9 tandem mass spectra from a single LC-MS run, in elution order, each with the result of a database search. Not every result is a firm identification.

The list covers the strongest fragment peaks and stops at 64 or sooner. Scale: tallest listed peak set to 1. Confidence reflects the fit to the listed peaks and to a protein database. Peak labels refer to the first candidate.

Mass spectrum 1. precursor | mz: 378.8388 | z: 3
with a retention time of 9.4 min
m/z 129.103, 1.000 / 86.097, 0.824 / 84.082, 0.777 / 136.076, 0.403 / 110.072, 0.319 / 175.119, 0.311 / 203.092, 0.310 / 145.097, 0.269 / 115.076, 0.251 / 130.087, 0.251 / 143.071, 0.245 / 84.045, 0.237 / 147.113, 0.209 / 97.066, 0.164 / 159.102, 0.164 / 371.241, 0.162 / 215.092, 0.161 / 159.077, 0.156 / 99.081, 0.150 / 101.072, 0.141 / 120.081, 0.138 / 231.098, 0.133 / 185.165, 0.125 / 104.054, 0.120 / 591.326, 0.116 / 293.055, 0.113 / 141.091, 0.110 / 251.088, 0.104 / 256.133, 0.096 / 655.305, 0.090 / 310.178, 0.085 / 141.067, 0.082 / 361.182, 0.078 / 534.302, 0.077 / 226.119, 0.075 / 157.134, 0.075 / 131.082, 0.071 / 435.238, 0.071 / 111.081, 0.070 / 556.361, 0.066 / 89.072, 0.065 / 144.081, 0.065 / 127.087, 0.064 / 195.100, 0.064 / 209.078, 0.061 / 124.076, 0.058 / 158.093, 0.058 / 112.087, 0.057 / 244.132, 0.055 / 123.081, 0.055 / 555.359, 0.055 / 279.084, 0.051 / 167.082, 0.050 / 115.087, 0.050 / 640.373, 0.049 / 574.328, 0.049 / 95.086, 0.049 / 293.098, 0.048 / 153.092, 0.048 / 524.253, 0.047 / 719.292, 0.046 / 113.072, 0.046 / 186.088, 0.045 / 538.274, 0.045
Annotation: 129.103 (y1-H2O); 84.082 (immonium K-NH3); 136.076 (immonium Y); 145.097 (a2); 130.087 (y1-NH3); 147.113 (y1); 104.054 (immonium M); 310.178 (y2); 524.253 (y4-CH4SO); 719.292 (y5)
Best candidate: TADKMMM[Oxidation]YK [tentative, 40%] / TADKMM[Oxidation]MYK [doubtful, 30%] / TADKM[Oxidation]MMYK [doubtful, 20%]
Localization is not certain.
Organism: Nitrospira moscoviensis

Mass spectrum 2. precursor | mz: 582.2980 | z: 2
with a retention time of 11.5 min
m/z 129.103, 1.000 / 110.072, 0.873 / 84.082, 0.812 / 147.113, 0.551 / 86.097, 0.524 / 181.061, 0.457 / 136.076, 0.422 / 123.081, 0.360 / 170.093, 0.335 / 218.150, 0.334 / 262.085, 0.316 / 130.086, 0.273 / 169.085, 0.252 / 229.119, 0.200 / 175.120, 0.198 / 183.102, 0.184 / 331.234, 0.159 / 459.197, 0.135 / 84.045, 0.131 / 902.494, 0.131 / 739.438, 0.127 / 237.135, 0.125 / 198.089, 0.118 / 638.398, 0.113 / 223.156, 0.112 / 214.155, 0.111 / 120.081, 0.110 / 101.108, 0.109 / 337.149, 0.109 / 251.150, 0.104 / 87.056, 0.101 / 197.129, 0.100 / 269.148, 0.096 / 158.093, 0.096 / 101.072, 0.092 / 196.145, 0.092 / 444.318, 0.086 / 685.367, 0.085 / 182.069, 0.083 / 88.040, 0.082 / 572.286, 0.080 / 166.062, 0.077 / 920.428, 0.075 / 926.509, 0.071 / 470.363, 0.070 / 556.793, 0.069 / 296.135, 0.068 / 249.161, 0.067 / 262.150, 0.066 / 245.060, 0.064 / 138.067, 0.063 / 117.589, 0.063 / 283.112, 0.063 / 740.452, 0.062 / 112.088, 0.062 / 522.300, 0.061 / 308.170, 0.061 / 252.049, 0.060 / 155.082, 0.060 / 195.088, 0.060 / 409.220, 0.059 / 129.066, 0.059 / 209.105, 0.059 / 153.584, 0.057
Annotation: 129.103 (y1-H2O); 110.072 (immonium H); 84.082 (immonium K-NH3); 147.113 (y1); 86.097 (immonium L/I); 136.076 (immonium Y); 218.150 (y2); 262.085 (b2); 130.086 (y1-NH3); 331.234 (y3); 459.197 (internal YTGH); 739.438 (y7); 198.089 (b2-CH4SO); 638.398 (y6); 101.108 (immonium K); 87.056 (a1); 444.318 (y4); 296.135 (internal TGH); 245.060 (b2-NH3); 308.170 (internal GHI); 409.220 (internal TGHI)
Best candidate: NM[Oxidation]YTGHILAK [confident, 99%]
Modifications: oxidation on M2
Chemical formula: C51H82N14O15S
Error: +0.8 ppm
Organism: Nitrospira moscoviensis
Stretches of unproven order: N1-M2, G5-H6

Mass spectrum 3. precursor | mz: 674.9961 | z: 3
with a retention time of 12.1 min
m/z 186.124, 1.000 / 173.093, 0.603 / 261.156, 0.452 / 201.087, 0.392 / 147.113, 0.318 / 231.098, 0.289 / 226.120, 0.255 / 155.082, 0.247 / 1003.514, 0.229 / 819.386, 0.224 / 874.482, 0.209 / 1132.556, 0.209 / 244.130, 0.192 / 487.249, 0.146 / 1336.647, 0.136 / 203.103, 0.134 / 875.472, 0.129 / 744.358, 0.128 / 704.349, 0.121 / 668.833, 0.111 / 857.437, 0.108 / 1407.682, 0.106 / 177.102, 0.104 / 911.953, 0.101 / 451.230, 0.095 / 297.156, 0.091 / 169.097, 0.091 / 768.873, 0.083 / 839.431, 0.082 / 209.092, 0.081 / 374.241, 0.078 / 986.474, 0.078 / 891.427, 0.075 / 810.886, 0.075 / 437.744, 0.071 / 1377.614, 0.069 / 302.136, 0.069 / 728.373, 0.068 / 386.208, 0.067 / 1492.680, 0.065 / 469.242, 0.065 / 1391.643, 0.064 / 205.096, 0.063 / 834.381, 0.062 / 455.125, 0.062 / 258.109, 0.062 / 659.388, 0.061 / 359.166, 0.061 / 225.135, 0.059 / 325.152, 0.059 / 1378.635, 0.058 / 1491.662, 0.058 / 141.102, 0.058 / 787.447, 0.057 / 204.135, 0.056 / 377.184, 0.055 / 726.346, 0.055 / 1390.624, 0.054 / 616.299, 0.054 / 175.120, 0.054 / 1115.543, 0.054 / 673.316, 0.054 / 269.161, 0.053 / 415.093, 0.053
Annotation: 186.124 (internal GK); 173.093 (a2); 261.156 (y2); 201.087 (b2); 147.113 (y1); 231.098 (internal TE); 1003.514 (y8); 819.386 (y14++); 874.482 (y7); 1132.556 (y9); 244.130 (b5++); 487.249 (b5); 1336.647 (y11); 203.103 (internal TE-CO); 744.358 (b8); 704.349 (y12++); 668.833 (y11++); 857.437 (y7-NH3); 1407.682 (y12); 177.102 (internal GF-CO); 911.953 (y16++); 768.873 (y13++); 374.241 (y3); 986.474 (y8-NH3); 891.427 (b9); 810.886 (y14-NH3++); 437.744 (y7++); 302.136 (internal TEA); 386.208 (b4); 469.242 (b5-H2O); 205.096 (internal GF); 258.109 (b3); 659.388 (y5); 787.447 (y6); 726.346 (b8-H2O); 616.299 (b6); 1115.543 (y9-NH3)
Best candidate: AEGKTEAGFEESQREINK [confident, 99%]
Modifications: none
Chemical formula: C84H135N25O33
Error: +0.5 ppm
Organism: Nitrospira moscoviensis
Stretches of unproven order: A1-E2, R14-E15

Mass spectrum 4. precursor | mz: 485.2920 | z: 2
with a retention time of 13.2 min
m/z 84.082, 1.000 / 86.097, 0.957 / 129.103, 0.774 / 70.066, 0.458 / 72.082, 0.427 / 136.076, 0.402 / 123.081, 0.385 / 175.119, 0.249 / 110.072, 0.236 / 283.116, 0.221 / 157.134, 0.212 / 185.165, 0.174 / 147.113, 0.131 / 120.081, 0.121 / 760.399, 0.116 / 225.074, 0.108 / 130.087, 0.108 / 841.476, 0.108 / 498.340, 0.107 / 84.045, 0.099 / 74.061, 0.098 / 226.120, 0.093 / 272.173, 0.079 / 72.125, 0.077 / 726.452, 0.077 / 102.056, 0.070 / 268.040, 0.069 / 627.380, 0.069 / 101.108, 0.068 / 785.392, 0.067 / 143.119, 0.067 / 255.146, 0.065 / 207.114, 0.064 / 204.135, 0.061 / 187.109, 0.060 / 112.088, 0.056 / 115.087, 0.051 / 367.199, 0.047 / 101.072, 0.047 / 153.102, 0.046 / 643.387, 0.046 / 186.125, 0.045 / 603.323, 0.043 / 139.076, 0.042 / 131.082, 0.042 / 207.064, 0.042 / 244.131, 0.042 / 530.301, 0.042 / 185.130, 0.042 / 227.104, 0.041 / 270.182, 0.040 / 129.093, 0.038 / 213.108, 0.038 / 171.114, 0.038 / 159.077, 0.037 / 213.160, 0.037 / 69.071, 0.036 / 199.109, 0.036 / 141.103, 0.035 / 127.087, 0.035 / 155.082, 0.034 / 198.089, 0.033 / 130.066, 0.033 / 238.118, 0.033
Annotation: 84.082 (immonium K-NH3); 86.097 (immonium L/I); 70.066 (immonium P); 72.082 (immonium V); 175.119 (y1); 841.476 (y7); 498.340 (y4); 84.045 (immonium E-H2O); 226.120 (b2-H2O); 272.173 (y2); 726.452 (y6); 102.056 (immonium E); 627.380 (y5); 101.108 (a1); 255.146 (y2-NH3); 112.088 (immonium R-NH3); 244.131 (b2); 227.104 (b2-NH3)
Best candidate: KDVELLPR [confident, 99%]
Modifications: none
Chemical formula: C43H76N12O13
Error: +4.1 ppm
Organism: Nitrospira moscoviensis
Stretches of unproven order: none

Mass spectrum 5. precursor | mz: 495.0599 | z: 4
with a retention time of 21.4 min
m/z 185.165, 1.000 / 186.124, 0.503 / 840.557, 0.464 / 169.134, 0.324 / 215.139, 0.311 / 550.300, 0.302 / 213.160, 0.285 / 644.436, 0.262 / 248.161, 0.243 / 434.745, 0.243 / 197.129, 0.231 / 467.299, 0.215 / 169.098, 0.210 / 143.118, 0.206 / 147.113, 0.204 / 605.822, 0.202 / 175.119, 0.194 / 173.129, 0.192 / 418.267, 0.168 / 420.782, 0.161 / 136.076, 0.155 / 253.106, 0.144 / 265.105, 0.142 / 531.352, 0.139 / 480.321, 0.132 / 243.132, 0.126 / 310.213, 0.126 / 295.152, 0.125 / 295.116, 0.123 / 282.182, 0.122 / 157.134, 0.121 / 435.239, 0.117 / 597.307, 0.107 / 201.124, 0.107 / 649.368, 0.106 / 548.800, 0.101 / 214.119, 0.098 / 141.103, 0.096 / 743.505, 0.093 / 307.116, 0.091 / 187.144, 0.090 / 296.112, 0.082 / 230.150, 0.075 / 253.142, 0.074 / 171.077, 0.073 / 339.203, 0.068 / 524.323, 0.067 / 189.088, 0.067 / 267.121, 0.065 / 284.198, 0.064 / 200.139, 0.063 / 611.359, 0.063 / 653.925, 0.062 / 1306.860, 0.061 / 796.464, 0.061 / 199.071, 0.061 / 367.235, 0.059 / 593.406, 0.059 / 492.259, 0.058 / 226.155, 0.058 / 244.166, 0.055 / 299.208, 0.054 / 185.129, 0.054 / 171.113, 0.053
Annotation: 185.165 (a2); 840.557 (y8); 213.160 (b2); 644.436 (y6); 248.161 (y2); 467.299 (internal PALGK); 147.113 (y1); 418.267 (y4); 420.782 (y8++); 531.352 (y5); 480.321 (internal PVLLG); 310.213 (internal PVL); 282.182 (internal PAL); 201.124 (y4-NH3++); 743.505 (y7); 230.150 (y2-H2O); 339.203 (internal PALG); 284.198 (internal LLG); 653.925 (y13++); 1306.860 (y13); 593.406 (internal PVLLGI); 299.208 (internal LGK)
Best candidate: VLESGGKPALGKPVLLGITK [fairly confident, 90%]
Modifications: none
Chemical formula: C91H161N23O25
Error: +3.6 ppm
Organism: Nitrospira moscoviensis
Stretches of unproven order: V1-L2, E3-K7, P8-K12, G17-I18

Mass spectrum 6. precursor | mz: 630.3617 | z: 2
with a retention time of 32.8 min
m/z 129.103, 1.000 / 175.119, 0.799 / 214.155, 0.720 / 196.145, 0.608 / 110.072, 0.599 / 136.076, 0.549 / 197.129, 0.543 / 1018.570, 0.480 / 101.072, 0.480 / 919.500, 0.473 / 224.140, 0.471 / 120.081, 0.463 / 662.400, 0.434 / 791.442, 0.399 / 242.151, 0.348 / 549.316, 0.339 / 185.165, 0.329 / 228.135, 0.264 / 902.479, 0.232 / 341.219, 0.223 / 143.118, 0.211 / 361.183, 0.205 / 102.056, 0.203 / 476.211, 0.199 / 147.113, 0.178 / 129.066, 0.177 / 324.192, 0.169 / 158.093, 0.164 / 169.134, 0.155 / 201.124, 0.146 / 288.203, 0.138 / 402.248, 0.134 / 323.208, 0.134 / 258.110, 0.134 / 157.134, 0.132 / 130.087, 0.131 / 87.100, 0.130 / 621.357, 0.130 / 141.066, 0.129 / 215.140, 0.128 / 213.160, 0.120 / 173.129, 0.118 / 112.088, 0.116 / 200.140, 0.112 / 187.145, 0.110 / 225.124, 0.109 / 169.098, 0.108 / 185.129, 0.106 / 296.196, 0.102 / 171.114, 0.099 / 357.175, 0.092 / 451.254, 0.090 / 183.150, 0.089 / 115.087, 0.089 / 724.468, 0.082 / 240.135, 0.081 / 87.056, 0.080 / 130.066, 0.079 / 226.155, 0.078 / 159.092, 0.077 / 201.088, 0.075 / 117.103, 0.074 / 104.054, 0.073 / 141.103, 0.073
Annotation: 175.119 (y1); 214.155 (a2); 1018.570 (y8); 101.072 (a1); 919.500 (y7); 224.140 (b2-H2O); 120.081 (immonium F); 662.400 (y5); 791.442 (y6); 242.151 (b2); 549.316 (y4); 185.165 (internal LV-CO); 228.135 (internal VQ); 902.479 (y7-NH3); 341.219 (b3); 102.056 (immonium E); 324.192 (b3-NH3); 158.093 (y1-NH3); 288.203 (y2); 402.248 (y3); 323.208 (b3-H2O); 258.110 (internal QE); 621.357 (precursor-H2O++); 213.160 (internal LV); 112.088 (immonium R-NH3); 200.140 (internal VQ-CO); 225.124 (b2-NH3); 357.175 (internal VQE); 451.254 (y7-H2O++); 87.056 (immonium N)
Best candidate: QLVQELFNLR [confident, 99%]
Modifications: none
Chemical formula: C57H94N16O16
Error: +4.3 ppm
Organism: Nitrospira moscoviensis
Stretches of unproven order: Q1-L2

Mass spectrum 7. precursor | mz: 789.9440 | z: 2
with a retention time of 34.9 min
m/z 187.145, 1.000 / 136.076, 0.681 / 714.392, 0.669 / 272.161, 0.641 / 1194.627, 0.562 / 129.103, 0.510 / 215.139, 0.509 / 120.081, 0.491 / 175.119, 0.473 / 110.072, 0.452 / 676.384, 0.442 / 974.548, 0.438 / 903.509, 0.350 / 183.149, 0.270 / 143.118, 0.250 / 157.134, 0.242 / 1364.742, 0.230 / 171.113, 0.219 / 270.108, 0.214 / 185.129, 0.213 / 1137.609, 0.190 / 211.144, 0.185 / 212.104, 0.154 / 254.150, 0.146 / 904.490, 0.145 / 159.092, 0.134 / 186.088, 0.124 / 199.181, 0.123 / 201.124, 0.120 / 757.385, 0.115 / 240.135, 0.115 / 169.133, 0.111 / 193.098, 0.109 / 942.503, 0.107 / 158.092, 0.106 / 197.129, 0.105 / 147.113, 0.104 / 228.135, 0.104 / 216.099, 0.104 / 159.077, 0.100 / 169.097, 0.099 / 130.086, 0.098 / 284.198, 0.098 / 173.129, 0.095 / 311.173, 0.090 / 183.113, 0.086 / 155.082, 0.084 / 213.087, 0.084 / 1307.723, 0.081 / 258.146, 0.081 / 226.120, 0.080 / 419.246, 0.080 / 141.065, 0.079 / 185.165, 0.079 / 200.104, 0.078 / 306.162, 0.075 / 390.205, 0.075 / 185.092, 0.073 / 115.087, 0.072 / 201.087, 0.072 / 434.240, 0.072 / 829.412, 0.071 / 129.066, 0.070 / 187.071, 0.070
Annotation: 187.145 (a2); 136.076 (immonium Y); 272.161 (b3); 1194.627 (y11); 215.139 (b2); 175.119 (y1); 676.384 (y6); 974.548 (y9); 903.509 (b9); 143.118 (internal LG-CO); 1364.742 (y13); 171.113 (internal LG); 1137.609 (y10); 254.150 (b3-H2O); 186.088 (internal AN); 201.124 (internal TV); 240.135 (internal GTV-H2O); 942.503 (b10-H2O); 158.092 (y1-NH3); 197.129 (b2-H2O); 228.135 (internal NL); 159.077 (internal GT); 284.198 (internal LGL); 173.129 (internal TV-CO); 183.113 (internal TV-H2O); 1307.723 (y12); 258.146 (internal GTV); 419.246 (y3); 141.065 (internal GT-H2O); 306.162 (y2)
Best candidate: TLGLGYANLGTVLMR [fairly confident, 90%]
Modifications: none
Chemical formula: C70H119N19O20S
Error: +8.5 ppm
Organism: Nitrospira moscoviensis
Stretches of unproven order: T1-L2, A7-L9, G10-V12

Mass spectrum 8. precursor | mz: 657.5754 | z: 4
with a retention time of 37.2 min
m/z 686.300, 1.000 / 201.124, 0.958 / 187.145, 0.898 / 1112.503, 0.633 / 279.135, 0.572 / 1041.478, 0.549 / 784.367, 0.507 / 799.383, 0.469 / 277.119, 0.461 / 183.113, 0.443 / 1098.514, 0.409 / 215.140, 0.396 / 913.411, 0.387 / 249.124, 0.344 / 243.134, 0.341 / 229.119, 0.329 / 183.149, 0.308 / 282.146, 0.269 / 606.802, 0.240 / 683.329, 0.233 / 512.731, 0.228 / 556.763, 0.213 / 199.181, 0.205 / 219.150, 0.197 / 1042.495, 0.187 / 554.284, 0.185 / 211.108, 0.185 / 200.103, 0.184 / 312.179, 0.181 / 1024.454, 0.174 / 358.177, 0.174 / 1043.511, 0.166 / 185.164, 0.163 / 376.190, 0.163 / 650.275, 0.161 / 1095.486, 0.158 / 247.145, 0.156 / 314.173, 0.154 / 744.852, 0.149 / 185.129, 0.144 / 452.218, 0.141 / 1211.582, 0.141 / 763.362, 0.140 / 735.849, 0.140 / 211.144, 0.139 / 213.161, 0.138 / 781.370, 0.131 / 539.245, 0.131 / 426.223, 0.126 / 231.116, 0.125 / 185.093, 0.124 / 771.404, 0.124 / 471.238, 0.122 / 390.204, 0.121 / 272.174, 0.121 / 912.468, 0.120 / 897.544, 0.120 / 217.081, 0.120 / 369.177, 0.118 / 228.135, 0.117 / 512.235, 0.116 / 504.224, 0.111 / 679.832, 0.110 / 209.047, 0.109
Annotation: 201.124 (a2); 1112.503 (y9); 1041.478 (y8); 784.367 (y6); 799.383 (b8); 913.411 (y7); 229.119 (b2); 282.146 (internal PPS); 683.329 (y5); 512.731 (y8-NH3++); 556.763 (y9++); 554.284 (y4); 211.108 (b2-H2O); 312.179 (y2); 1024.454 (y8-NH3); 358.177 (internal EFV-H2O); 376.190 (internal EFV); 1095.486 (y9-NH3); 1211.582 (y10); 735.849 (y12-NH3++); 781.370 (b8-H2O); 426.223 (y3); 390.204 (internal IEF); 369.177 (internal PPSS); 512.235 (y8-H2O++); 679.832 (y11++)
Best candidate: EVPPSSTTDLIEFVAQETEQNHR [confident, 99%]
Modifications: none
Chemical formula: C112H175N31O42
Error: +8.1 ppm
Organism: Nitrospira moscoviensis
Stretches of unproven order: E1-V2, P3-T8, D9-E12, H22-R23

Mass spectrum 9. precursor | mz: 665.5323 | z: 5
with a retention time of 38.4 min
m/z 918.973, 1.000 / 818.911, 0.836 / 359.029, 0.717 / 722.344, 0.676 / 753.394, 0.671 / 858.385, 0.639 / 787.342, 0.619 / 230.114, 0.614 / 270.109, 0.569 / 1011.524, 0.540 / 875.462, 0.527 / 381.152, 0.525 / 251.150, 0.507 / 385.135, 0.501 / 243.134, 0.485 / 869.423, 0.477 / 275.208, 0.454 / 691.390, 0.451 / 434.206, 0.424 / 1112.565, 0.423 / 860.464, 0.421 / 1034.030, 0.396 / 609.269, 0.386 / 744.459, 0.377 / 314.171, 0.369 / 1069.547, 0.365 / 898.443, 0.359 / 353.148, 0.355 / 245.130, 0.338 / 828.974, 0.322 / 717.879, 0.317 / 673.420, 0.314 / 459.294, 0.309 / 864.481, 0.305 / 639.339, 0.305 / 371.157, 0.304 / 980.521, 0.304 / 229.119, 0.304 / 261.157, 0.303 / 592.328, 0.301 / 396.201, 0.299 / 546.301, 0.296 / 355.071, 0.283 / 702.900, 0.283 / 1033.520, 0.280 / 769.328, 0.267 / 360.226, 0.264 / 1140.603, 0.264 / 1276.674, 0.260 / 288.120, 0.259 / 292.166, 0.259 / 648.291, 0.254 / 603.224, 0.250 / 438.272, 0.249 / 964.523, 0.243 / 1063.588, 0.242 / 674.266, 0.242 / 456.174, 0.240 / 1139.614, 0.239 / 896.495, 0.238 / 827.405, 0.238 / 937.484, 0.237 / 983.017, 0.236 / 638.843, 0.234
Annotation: 918.973 (y16++); 818.911 (y14++); 753.394 (y13++); 858.385 (b9); 787.342 (b8); 230.114 (internal AAS); 270.109 (internal EGT-H2O); 1011.524 (y8); 875.462 (y15++); 275.208 (y2); 1112.565 (y20++); 1034.030 (y18++ M+1); 314.171 (b3); 898.443 (y7); 717.879 (y12++); 639.339 (y10++ M+1); 1033.520 (y18++); 769.328 (b8-H2O); 1276.674 (y10); 288.120 (internal EGT); 438.272 (y3); 1139.614 (y9); 827.405 (y6); 983.017 (y17++); 638.843 (y10++)
Best candidate: ALEGTDAEAIESATQSLMAASHKLAEEMYKK [confident, 99%]
Modifications: none
Chemical formula: C141H231N37O51S2
Error: +5.7 ppm
Organism: Nitrospira moscoviensis
Stretches of unproven order: A1-E3, G4-E8, I10-E11, S12-A13, A20-S21, E26-M28

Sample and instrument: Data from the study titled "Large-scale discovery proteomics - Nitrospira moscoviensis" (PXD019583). This one is from Nitrospira moscoviensis. Sample conditions: strain: M-1; genome: NZ_CP011801.1; material: cells; medium: NOB mineral salts medium with nitrite; setting: membrane bioreactor, steady state; extract: membrane protein fraction (DDM solubilised). Digested with trypsin. The measurements were made on Q Exactive.